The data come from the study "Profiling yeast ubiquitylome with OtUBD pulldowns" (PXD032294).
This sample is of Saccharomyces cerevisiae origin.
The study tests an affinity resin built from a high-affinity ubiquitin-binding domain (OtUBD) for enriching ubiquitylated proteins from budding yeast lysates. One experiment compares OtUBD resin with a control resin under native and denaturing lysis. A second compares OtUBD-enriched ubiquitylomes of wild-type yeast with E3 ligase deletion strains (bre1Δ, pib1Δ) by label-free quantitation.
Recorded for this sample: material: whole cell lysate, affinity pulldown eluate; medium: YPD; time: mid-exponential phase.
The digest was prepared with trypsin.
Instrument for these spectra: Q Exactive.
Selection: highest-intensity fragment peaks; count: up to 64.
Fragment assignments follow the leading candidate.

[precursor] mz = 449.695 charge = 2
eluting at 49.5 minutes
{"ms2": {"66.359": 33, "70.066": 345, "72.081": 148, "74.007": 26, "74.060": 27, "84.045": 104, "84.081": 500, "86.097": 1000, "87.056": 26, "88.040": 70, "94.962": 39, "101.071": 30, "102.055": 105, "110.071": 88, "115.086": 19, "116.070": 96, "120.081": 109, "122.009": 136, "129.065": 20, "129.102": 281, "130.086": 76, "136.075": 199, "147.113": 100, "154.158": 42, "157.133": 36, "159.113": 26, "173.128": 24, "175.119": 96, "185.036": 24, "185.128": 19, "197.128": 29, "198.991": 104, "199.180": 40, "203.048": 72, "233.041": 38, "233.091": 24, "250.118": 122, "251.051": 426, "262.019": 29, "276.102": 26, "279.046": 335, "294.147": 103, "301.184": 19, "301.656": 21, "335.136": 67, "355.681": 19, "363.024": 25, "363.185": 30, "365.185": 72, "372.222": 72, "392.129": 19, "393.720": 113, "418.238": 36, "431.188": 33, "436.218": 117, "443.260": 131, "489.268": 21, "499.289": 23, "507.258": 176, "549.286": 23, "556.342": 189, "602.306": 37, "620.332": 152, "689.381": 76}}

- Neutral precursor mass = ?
  First m/z − 1.00728, then × 2: 897.375 Da.

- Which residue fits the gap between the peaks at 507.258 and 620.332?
  Spacing 113.074 -> leucine or isoleucine (L/I), residue mass 113.084.

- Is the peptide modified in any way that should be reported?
  The answer is yes: methylthio (MMTS) blocking on C1 and oxidation on M7.

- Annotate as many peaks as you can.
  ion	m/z
y1 +K	147.11
y2 +M[+15.9949]	294.15
y3 +A	365.19
y4 +A	436.22
y5 +A	507.26
y6 +L	620.33
b2 +C[+45.9877]E	279.05
b3 +L	392.13
y1-H2O	129.10
y1-NH3	130.09
y3-CH4SO	301.18
y4-CH4SO	372.22
y5-CH4SO	443.26
y6-CH4SO	556.34
a1	122.01
a2	251.05
LA-CO internal	157.13
LA internal	185.13
E-H2O immonium	84.05
K-NH3 immonium	84.08
L/I immonium	86.10
E immonium	102.06

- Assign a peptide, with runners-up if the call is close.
  C[+45.9877]ELAAAM[+15.9949]K - 0.99

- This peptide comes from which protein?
  Lysozyme C (LYZ, P00698, Gallus gallus), residues 24 to 31.

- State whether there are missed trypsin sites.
  None.

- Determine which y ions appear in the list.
  y1, y2, y3, y4, y5 and y6.

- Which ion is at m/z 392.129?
  Ion b3 is the peak at m/z 392.129: the first 3 residues (CEL), charge 1+.